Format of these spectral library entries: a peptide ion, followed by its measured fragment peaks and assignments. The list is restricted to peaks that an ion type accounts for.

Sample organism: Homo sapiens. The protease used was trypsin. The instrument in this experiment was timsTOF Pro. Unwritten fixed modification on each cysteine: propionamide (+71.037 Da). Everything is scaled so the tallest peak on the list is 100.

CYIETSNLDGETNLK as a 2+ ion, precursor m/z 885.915
310.1238 49 a2
338.1195 45 b2
374.2396 7 y3
423.2065 9 a3
451.2011 36 b3
475.2875 10 y4
552.2473 7 a4
580.2432 22 b4
596.2888 28 y11++
661.3506 25 y6
758.3762 9 y7-H2O
768.3314 6 b6
776.3820 38 y7
876.9124 10 precursor-H2O++
889.4590 12 y8
1003.5004 24 y9
1090.5349 43 y10
1191.5742 100 y11
1320.6246 46 y12
1433.7128 24 y13
Confidence: firm

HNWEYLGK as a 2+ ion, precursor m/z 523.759
252.1088 33 b2
430.1738 70 internal NWE
438.1851 38 b3
480.2835 23 y4
550.2016 7 b4-NH3
567.2307 100 b4
591.3161 19 y5-H2O
593.2327 7 internal NWEY
702.3005 57 a5
713.2609 15 b5-NH3
730.2946 90 b5
795.4011 30 y6
900.3975 7 b7
909.4448 31 y7
Confidence: firm

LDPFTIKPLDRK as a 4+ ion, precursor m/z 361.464
217.1347 3 internal PF-CO
245.1298 3 internal PF
303.2106 3 y2
314.6950 6 y5++
328.1658 8 internal PFT-H2O
346.1763 14 internal PFT
369.7358 3 y6-H2O++
370.2226 3 y6-NH3++
401.2191 3 y3-NH3
418.2415 16 y3
482.2715 6 internal PLDR
514.2982 2 y4-NH3
531.3284 19 y4
559.3438 7 y9++
587.3568 5 internal PFTIK
610.3709 7 y5-H2O
611.3575 7 y5-NH3
628.3797 100 y5
739.4446 3 y6-NH3
756.4731 16 y6
869.5629 6 y7
Confidence: firm

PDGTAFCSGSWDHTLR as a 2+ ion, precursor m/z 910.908
288.2039 10 y2
353.1459 20 b4-H2O
371.1540 9 b4
424.1846 19 b5-H2O
442.1950 37 b5
526.3082 57 y4
561.2656 23 a6
571.2550 20 b6-H2O
589.2632 64 b6
641.3354 14 y5
745.3024 8 b7-H2O
763.3128 19 b7
804.8652 42 y14++
827.4077 11 y6
862.3728 12 y15++
901.8995 48 precursor-H2O++
902.3993 100 precursor-NH3++
971.4707 29 y8
1058.4994 42 y9
1180.4915 10 b11
1232.5410 39 y10
1295.4868 13 b12
1379.6147 13 y11
1450.6343 13 y12
Confidence: firm

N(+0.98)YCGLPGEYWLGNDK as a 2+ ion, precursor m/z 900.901
345.1611 16 internal CGL
425.1488 4 a3
433.2060 8 y4
453.1438 19 b3
482.1725 4 a4
510.1656 30 b4
546.2894 8 y5
589.7872 4 y10++
595.2556 48 a5
623.2502 57 b5
633.2648 4 internal PGEYW
646.3176 4 y11++
732.3725 8 y6
761.8483 3 y13++
895.4275 10 y7
906.3629 5 b8
1081.4854 3 y9
1178.5439 100 y10
1348.6522 6 y12
1349.6486 6 y12 iso1
Confidence: firm